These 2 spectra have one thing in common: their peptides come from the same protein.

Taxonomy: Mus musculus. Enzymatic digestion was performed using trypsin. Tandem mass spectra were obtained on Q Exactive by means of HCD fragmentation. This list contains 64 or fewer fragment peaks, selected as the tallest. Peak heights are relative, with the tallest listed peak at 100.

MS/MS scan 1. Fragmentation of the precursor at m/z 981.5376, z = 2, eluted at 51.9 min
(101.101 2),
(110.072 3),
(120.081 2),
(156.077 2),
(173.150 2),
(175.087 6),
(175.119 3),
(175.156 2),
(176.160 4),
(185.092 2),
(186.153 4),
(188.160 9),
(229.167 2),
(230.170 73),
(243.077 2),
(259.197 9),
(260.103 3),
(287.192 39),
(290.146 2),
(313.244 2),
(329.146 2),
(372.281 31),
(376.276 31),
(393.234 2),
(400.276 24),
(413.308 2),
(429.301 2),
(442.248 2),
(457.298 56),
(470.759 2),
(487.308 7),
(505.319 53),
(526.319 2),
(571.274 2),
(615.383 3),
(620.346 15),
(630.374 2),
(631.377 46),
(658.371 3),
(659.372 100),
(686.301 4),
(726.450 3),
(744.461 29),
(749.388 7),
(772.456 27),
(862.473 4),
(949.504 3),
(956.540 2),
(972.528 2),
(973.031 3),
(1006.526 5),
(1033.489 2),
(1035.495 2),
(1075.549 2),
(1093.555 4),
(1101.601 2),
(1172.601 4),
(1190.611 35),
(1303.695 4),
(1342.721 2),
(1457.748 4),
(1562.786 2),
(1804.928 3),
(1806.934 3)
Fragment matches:
- y(1), 376.276
- y(2), 505.319
- y(3), 620.346
- y(4), 749.388
- y(5), 862.473
- y(6), 949.504
- y(7), 1006.526
- y(8), 1093.555
- y(9), 1190.611
- y(10), 1303.695
- y(12), 1562.786
- b(1), 287.192
- b(2), 400.276
- b(3), 457.298
- b(4), 659.372
- b(5), 772.456
- b(7), 956.540
- b(11), 1342.721
- b(12), 1457.748
- y(2)-H2O, 487.308
- y(8)-H2O, 1075.549
- y(9)-H2O, 1172.601
- a(1), 259.197
- a(2), 372.281
- a(3), 429.301
- a(4), 631.377
- a(5), 744.461
- prec-H2O++, 972.528
- int. PS, 185.092
- int. GW(ox), 260.103
- int. PSGS, 329.146
- int. PSGSLE, 571.274
- whole tag, 230.170
- prec-H2O++ iso1, 973.031
Call: (tmt)-GIGW(ox)IPSGSLEDEK(tmt) (probable, 90%)

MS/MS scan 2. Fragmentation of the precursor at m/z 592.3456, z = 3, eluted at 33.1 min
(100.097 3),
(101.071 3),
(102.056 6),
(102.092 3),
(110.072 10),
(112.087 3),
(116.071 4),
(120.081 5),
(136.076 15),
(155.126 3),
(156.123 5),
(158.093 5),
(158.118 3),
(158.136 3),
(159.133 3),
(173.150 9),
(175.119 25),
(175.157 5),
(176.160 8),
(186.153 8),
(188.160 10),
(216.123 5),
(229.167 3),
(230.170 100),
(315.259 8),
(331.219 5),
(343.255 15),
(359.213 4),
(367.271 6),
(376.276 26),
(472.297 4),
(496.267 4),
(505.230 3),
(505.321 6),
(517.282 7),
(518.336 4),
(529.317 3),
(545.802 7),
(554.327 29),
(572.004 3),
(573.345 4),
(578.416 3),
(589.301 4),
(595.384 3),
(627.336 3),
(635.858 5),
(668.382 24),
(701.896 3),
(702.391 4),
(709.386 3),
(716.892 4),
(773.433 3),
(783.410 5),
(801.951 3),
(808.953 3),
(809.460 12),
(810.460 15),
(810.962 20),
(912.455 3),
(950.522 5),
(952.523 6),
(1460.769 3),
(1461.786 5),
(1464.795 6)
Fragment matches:
- y(1), 376.276
- y(2), 505.321
- y(3), 668.382
- y(4), 783.410
- y(5), 912.455
- y(7)++, 716.892
- b(1), 343.255
- b(5)++, 554.327
- b(6)++, 635.858
- a(1), 315.259
- Imm-E, 102.056
- Imm-Y, 136.076
- whole tag, 230.170
Call: (tmt)-LYK(tmt)EN(deam)YEK(tmt) (confident, 99%)

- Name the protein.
  Nebulin (Neb, A0A571BF58).